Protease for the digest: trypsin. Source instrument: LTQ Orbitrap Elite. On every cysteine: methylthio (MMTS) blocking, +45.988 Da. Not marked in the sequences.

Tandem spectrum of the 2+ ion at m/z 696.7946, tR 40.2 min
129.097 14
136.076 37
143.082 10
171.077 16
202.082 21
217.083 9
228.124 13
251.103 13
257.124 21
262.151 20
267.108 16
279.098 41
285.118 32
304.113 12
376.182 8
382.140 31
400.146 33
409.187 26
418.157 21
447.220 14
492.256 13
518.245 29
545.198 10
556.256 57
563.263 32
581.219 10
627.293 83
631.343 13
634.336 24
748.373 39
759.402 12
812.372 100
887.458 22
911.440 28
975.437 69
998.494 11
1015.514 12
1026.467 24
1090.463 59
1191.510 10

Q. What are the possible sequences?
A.
1. GGSTDYNAAFM[Oxidation]SR [very high]

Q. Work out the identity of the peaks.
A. y2 262.151, y3 409.187, y4 556.256, y5 627.293, y7 812.372, y8 975.437, y9 1090.463, y10 1191.510, b3 202.082, b5 418.157, b6 581.219, y4-CH4SO 492.256, y6-CH4SO 634.336, y7-CH4SO 748.373, y8-CH4SO 911.440, y9-CH4SO 1026.467, b4-H2O 285.118, b5-H2O 400.146, AA internal 143.082, TD internal 217.083, DY-CO internal 251.103, NAA internal 257.124, DY internal 279.098, STD internal 304.113, FM[Oxidation]S internal 382.140, imm. Y 136.076